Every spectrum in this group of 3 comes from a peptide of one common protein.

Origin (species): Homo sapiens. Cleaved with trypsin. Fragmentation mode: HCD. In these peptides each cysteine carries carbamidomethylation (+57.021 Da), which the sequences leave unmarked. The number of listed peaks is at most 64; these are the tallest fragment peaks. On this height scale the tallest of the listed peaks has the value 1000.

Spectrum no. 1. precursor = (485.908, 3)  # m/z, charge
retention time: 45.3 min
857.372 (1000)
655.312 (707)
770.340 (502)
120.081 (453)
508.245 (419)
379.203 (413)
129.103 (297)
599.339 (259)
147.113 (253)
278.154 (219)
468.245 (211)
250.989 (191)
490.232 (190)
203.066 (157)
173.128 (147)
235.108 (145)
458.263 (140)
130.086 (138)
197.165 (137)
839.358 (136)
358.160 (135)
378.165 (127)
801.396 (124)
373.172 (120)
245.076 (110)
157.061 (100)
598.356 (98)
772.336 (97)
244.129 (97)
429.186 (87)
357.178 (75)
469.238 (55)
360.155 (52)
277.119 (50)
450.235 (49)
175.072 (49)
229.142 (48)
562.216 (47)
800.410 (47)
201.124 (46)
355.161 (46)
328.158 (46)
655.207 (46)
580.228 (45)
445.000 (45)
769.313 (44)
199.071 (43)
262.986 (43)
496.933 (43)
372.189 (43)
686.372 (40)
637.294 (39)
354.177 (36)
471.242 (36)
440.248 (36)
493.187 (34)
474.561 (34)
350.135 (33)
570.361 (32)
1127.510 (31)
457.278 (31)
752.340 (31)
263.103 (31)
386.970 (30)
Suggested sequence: KN[+0.9840]EILSDFETMK
Probability correct: 99%
Other candidates: none in contention
Ion assignments: 147.113 y1+ +K, 278.154 y2+ +M, 379.203 y3+ +T, 508.245 y4+ +E, 655.312 y5+ +F, 328.158 y5++, 770.340 y6+ +D, 857.372 y7+ +S, 429.186 y7++, 244.129 b2+ +KN[+0.9840], 373.172 b3+ +E, 599.339 b5+ +IL, 686.372 b6+ +S, 801.396 b7+ +D, 129.103 y1-H2O+, 130.086 y1-NH3+, 490.232 y4-H2O+, 637.294 y5-H2O+, 839.358 y7-H2O+, 355.161 b3-H2O+, 468.245 b4-H2O+, 173.128 int(LS-CO), 175.072 int(SD-CO), 201.124 int(LS), 203.066 int(SD), 235.108 int(DF-CO), 245.076 int(N[+0.9840]E), 263.103 int(DF), 277.119 int(FE), 350.135 int(SDF), 358.160 int(N[+0.9840]EI), 360.155 int(FET-H2O), 378.165 int(FET), 471.242 int(N[+0.9840]EIL), 120.081 imm. F

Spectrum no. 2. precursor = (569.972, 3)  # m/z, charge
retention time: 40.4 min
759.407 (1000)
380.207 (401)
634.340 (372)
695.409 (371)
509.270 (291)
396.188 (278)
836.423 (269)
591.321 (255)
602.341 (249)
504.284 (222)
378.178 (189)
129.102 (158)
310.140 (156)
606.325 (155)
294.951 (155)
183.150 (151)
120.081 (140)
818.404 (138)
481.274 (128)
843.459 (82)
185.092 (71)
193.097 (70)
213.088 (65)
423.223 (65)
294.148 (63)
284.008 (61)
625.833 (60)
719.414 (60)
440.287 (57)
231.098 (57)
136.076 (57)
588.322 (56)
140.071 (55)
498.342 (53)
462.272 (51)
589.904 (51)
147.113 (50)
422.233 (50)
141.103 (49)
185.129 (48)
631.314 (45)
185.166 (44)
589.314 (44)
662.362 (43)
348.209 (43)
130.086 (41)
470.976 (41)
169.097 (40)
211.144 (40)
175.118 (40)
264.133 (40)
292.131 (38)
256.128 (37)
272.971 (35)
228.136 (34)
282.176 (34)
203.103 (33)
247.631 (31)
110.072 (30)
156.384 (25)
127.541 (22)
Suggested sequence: ETPLPPSNLPASPLM[+15.9949]K
Probability correct: 99%
Other candidates: none in contention
Ion assignments: 147.113 y1+ +K, 294.148 y2+ +M[+15.9949], 504.284 y4+ +PL, 591.321 y5+ +S, 662.362 y6+ +A, 759.407 y7+ +P, 380.207 y7++, 634.340 y12++, 231.098 b2+ +ET, 836.423 b8+, 129.102 y1-H2O+, 130.086 y1-NH3+, 440.287 y4-CH4SO+, 695.409 y7-CH4SO+, 348.209 y7-CH4SO++, 602.341 y12-CH4SO++, 625.833 y12-NH3++, 213.088 b2-H2O+, 310.140 b3-H2O+, 423.223 b4-H2O+, 818.404 b8-H2O+, 203.103 a2+, 141.103 int(PA-CO), 169.097 int(PA), 183.150 int(PL-CO), 185.092 int(PS), 211.144 int(PL), 228.136 int(NL), 256.128 int(PAS), 396.188 int(PPSN), 509.270 int(PPSNL), 606.325 int(PLPPSN)

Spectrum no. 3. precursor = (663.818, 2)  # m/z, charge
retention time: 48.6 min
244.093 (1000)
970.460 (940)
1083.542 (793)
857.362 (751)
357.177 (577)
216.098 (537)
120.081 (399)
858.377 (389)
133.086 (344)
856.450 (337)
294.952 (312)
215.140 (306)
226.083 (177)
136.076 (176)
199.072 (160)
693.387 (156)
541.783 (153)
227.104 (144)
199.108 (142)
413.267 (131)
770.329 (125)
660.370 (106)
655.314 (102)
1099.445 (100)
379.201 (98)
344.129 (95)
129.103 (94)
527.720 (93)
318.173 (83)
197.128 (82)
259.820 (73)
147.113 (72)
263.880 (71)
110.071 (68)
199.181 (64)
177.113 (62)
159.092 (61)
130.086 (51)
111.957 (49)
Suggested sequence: NEILSDFETMK
Probability correct: 99%
Other candidates: none in contention
Ion assignments: 147.113 y1+ +K, 379.201 y3+ +TM, 655.314 y5+ +FE, 770.329 y6+ +D, 857.362 y7+ +S, 970.460 y8+ +L, 1083.542 y9+ +I, 244.093 b2+ +NE, 357.177 b3+ +I, 129.103 y1-H2O+, 130.086 y1-NH3+, 226.083 b2-H2O+, 216.098 a2+, 120.081 imm. F

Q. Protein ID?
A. E3 ubiquitin-protein ligase TRIM13 (TRIM13, O60858).

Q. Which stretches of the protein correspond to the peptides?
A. KNEILSDFETMK (197-208), NEILSDFETMK (198-208), ETPLPPSNLPASPLMK (264-279).

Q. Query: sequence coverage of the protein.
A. The peptides cover 28 of the 407 residues, i.e. 7%.